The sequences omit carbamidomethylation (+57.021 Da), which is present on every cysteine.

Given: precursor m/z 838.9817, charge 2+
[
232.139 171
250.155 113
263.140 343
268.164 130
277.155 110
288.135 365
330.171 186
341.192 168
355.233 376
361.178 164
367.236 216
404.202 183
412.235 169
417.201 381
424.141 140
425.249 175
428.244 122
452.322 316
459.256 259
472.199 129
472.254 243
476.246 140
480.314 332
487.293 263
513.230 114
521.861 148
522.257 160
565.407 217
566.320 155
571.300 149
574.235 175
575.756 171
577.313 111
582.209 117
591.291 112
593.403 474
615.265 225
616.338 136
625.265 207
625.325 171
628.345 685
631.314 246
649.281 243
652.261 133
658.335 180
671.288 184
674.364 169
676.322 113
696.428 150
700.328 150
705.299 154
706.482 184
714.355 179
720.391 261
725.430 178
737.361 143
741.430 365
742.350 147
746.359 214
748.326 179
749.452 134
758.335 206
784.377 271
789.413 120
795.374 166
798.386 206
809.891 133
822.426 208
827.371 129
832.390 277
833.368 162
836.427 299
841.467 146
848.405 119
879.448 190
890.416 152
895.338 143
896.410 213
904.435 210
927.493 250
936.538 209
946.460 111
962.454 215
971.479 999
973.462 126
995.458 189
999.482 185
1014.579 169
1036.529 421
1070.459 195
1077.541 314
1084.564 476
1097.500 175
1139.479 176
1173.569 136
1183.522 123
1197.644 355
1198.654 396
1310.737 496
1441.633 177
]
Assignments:
232.139 y2
628.345 y6
741.430 y7
971.479 y9
1084.564 y10
1197.644 y11
1310.737 y12
268.164 b3
367.236 b4
480.314 b5
593.403 b6
706.482 b7
936.538 b9
250.155 b3-H2O
452.322 a5
565.407 a6
1198.654 y11 iso1
Rank 1: APVVLLIDDLPLAN(deam)GR 0.95
Molecular formula: C76H129N19O23
Precursor error: -1.2 ppm

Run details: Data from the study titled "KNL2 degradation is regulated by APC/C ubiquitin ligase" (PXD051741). Sample source (organism): Arabidopsis thaliana. Recorded for this sample: extract: IgG bead affinity purification, in-gel tryptic digest. The protein sample was treated with trypsin for digestion. Acquisition instrument: maXis.